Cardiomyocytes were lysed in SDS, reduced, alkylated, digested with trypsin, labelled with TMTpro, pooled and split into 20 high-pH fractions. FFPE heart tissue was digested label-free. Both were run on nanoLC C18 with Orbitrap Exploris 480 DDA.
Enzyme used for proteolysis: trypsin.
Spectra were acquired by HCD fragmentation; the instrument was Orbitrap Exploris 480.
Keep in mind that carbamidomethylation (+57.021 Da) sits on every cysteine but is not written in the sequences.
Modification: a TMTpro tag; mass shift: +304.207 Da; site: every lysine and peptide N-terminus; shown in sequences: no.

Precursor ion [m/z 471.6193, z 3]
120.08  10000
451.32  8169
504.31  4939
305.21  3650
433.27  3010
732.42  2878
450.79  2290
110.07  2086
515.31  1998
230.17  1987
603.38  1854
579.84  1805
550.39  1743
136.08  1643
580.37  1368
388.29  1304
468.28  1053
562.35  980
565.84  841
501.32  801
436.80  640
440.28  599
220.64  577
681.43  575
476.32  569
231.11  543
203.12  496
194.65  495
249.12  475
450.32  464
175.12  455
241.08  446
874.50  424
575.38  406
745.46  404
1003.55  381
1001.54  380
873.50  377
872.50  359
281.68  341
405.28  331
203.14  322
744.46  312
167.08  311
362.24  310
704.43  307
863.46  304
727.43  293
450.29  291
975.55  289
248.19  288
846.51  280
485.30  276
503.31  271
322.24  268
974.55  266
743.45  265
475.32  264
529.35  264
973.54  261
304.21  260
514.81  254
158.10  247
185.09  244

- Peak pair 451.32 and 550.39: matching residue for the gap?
  The residue mass of valine (V) is 99.07, which matches the gap of 99.07.

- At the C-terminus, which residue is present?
  Lysine (K)

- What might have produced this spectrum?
  QAVEMVK (99%)

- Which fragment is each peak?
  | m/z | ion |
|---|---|
| 305.21 | whole tag |
| 405.28 | a1+ |
| 433.27 | b1+ |
| 451.32 | y1+ |
| 476.32 | a2+ |
| 504.31 | b2+ |
| 550.39 | y2+ |
| 575.38 | a3+ |
| 603.38 | b3+ |
| 681.43 | y3+ |
| 704.43 | a4+ |
| 732.42 | b4+ |
| 863.46 | b5+ |

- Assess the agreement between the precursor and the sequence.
  Taking 471.6191 as the calculated m/z, the error equals +0.5 ppm.